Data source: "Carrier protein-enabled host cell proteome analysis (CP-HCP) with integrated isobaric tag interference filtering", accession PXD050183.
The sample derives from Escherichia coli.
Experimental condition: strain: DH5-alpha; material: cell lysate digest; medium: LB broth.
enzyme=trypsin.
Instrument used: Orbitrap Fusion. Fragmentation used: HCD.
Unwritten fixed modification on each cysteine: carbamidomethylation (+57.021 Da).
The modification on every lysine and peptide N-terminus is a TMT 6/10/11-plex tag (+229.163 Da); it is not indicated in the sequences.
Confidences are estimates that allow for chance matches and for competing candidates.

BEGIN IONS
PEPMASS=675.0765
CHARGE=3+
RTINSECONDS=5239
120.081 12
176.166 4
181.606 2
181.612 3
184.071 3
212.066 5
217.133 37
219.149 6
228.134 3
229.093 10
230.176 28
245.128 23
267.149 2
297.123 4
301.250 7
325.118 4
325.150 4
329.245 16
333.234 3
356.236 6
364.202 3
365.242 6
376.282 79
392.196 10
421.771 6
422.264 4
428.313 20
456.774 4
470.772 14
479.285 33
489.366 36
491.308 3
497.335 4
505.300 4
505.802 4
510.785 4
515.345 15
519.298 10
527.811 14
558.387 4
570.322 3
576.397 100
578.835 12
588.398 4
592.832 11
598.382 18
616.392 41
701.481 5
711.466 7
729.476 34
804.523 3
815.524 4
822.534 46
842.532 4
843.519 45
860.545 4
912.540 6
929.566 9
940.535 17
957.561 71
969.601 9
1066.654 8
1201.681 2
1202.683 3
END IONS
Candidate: VVSTLNNPFFVSLK, probability 0.99
Mods: only the fixed ones
Molecular formula: C90[13C]8H157N19[15N]2O24
Calculated monoisotopic mass: 2022.1919 Da
Precursor error: +7.8 ppm
Explained intensity: 75%
Bonds covered: 12 of 13
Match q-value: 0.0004
Organism: Escherichia coli
Stretches of unproven order: F10-V11
Interpreted peaks:
ion	m/z
imm. F	120.081
int. PF-CO	217.133
int. LN	228.134
int. NN	229.093
int. PF	245.128
a1+	301.250
b1+	329.245
y1+	376.282
b2+	428.313
y2+	489.366
b3-H2O+	497.335
b3+	515.345
y3-H2O+	558.387
y3+	576.397
a4+	588.398
b4-H2O+	598.382
b4+	616.392
a5+	701.481
b5-H2O+	711.466
b5+	729.476
y5-H2O+	804.523
a6+	815.524
y5+	822.534
b6+	843.519
a7+	929.566
b7-NH3+	940.535
b7+	957.561
y6+	969.601
y7+	1066.654
b9+	1201.681
b9+ M+1	1202.683